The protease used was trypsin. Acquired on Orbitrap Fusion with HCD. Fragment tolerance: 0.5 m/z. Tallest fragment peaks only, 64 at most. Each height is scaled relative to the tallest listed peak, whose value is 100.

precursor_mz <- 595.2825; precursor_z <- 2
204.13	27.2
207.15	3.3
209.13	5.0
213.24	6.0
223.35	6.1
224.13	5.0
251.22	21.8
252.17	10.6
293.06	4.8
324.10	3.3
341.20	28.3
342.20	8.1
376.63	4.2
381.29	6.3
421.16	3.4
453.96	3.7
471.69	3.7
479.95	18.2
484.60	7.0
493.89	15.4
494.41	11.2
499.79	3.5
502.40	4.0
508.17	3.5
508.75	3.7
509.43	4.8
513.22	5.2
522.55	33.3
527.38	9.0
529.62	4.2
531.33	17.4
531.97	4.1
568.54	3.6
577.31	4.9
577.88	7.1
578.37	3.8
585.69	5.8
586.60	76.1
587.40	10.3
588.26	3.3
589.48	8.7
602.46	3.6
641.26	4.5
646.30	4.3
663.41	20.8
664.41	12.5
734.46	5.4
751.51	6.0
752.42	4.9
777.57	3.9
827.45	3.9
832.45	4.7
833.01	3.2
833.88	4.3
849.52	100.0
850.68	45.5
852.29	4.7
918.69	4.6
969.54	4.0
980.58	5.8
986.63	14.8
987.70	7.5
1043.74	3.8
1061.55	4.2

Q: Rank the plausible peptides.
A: RDLYDADHGK
Match probability: 0.99
Close rivals: none close

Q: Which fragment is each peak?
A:
204.13 → y(2)
341.20 → y(3)
527.38 → y(5)
663.41 → b(5)
734.46 → b(6)
849.52 → b(7)
986.63 → b(8)
493.89 → b(8)^2
1043.74 → b(9)
522.55 → b(9)^2
509.43 → y(5)-H2O
531.33 → b(4)-NH3
646.30 → b(5)-NH3
832.45 → b(7)-NH3
969.54 → b(8)-NH3
586.60 → prec-H2O^2
850.68 → b(7) M+1
987.70 → b(8) M+1